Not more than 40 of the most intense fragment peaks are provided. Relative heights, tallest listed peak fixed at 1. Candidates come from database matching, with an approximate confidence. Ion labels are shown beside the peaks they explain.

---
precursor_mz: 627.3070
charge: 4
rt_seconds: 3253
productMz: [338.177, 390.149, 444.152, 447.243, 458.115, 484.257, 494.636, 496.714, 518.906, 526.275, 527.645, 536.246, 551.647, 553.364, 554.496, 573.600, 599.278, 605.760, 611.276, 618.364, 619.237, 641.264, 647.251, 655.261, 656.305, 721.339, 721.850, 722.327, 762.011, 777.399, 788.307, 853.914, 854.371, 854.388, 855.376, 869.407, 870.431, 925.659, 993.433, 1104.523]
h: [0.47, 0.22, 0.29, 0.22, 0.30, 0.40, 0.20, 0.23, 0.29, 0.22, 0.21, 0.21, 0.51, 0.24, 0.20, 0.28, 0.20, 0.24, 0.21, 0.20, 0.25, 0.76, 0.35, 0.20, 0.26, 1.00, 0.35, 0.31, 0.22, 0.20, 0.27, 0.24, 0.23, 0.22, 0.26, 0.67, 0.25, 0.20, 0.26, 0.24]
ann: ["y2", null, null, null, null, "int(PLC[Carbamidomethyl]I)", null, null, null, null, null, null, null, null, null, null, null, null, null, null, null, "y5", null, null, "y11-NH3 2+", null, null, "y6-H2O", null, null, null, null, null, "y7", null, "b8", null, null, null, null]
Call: VPLC[Carbamidomethyl]IDGNPVLLSHHNVMGDYR
Match probability: 30%

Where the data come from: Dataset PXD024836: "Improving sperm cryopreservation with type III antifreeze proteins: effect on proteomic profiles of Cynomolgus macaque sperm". Sample details: organism: Macaca fascicularis; material: sperm. Proteins were subjected to digestion with trypsin. The mass spectrometer used for acquisition was timsTOF Pro.